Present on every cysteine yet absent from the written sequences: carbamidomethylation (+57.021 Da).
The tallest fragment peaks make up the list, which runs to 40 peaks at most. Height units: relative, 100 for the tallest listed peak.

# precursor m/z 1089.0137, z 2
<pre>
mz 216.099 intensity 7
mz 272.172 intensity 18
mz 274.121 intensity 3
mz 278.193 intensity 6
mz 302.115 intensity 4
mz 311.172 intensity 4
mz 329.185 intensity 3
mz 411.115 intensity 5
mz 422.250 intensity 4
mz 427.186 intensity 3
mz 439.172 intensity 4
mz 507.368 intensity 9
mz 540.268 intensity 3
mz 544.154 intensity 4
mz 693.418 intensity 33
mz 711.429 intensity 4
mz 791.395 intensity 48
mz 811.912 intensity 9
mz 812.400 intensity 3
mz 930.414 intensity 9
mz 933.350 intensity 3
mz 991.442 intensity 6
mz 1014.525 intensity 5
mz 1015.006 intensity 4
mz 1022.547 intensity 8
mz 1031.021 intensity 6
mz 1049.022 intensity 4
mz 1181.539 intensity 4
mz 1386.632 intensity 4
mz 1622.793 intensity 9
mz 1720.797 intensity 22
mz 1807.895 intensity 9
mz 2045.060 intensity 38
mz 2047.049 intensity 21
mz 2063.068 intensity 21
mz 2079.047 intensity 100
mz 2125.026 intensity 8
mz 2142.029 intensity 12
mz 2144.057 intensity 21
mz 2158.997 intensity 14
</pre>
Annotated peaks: 272.172 = y2 | 439.172 = y3 | 791.395 = y6 | 1181.539 = y10 | 1720.797 = y15 | 216.099 = b2 | 329.185 = b3 | 1386.632 = b13 | 693.418 = y6-98 | 811.912 = y15-98^2 | 311.172 = b3-18 | 1807.895 = b17-98 | 427.186 = int(PEEA) | 540.268 = int(PEEAL)
Putative peptide: NTLQPEEALSTSDPRVS(ph)PR
Conf.: 0.90
PTMs: phosphorylation on S17 | Error: -1.5 ppm | Share of listed intensity explained: 34% | Backbone bonds with an ion: 7 of 18 | From protein: Caspase recruitment domain-containing protein 11 (CARD11, Q9BXL7) | Organism: Homo sapiens | Order not fixed by the main ion series: N1-T2, P5-L9, S10-D13, P14-V16, P18-R19

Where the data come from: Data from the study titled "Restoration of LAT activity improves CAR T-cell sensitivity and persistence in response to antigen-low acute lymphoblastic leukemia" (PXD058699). Derived from Homo sapiens. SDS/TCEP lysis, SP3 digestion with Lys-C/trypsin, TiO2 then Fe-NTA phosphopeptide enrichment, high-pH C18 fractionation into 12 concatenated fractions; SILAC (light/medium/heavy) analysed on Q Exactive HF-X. Protease used: trypsin. Instrument: Q Exactive HF-X. Fragment m/z values are singly charged equivalents where a charge could be assigned, and as recorded otherwise.